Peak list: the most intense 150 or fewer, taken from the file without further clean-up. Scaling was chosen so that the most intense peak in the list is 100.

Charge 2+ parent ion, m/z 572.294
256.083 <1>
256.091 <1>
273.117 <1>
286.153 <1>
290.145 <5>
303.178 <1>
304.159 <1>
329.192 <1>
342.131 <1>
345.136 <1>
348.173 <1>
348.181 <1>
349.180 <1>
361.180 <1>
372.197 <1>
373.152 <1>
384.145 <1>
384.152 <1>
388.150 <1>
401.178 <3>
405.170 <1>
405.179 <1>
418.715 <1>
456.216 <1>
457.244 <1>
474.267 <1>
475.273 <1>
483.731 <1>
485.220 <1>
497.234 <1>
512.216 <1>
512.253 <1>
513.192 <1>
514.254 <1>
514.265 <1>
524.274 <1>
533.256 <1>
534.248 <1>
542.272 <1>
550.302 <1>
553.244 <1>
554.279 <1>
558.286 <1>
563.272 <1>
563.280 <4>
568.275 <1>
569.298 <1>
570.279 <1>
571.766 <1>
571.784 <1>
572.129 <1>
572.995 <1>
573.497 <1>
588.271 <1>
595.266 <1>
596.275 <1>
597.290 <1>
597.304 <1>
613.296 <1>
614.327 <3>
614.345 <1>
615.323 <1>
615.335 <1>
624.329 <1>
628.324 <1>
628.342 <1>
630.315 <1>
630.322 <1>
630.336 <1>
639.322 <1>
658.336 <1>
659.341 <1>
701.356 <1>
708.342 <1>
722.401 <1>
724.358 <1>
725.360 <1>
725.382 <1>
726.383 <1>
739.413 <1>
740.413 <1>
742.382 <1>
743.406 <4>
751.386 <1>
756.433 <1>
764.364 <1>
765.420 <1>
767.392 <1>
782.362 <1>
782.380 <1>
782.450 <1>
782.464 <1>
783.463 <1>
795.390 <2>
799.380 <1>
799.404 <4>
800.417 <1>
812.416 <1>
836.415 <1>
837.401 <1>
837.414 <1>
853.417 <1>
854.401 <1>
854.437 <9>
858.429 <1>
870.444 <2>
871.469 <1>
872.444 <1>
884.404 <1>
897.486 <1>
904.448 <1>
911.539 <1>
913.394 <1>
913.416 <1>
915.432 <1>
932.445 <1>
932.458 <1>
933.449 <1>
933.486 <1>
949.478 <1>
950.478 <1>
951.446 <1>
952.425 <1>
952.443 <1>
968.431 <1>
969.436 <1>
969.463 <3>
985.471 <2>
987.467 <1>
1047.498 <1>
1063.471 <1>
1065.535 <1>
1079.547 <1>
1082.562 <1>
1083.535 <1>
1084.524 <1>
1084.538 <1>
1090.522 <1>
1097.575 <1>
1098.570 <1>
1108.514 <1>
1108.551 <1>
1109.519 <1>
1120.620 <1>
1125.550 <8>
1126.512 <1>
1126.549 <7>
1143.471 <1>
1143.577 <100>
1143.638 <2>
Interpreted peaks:
m/z 1143.577: precursor
m/z 854.437: b7
m/z 290.145: y2
m/z 563.280: precursor-H2O^2
m/z 743.406: y6
m/z 401.178: b3
m/z 969.463: b8
m/z 987.467: y8
m/z 514.265: b4
m/z 836.415: b7-H2O
m/z 630.322: y5
m/z 858.429: y7
m/z 739.413: b6
m/z 837.401: b7-NH3
m/z 837.414: b7-H2O 13C
m/z 951.446: b8-H2O
m/z 384.152: b3-NH3
m/z 952.443: b8-H2O 13C
m/z 497.234: b4-NH3
m/z 613.296: y5-NH3
m/z 405.170: y3
m/z 286.153: b2
m/z 740.413: b6 13C
m/z 273.117: y2-NH3
m/z 952.425: b8-NH3
m/z 388.150: y3-NH3
m/z 418.715: b7-H2O^2
Best hit: REDLPKN[Deamidated]DR
Match probability: 0.98
Competing matches: none in contention
Calculated monoisotopic mass: 1142.5680 Da | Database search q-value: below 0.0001 | Measured neutral mass: 1142.573 Da

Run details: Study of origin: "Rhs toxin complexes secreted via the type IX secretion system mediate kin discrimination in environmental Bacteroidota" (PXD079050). The sample was taken from Chryseobacterium nematophagum. Sample details: material: culture supernatant (secreted proteins); genotype: wild type; time: overnight culture; extract: TCA precipitation. The proteins had been digested by trypsin. Tandem mass spectra were obtained on timsTOF HT.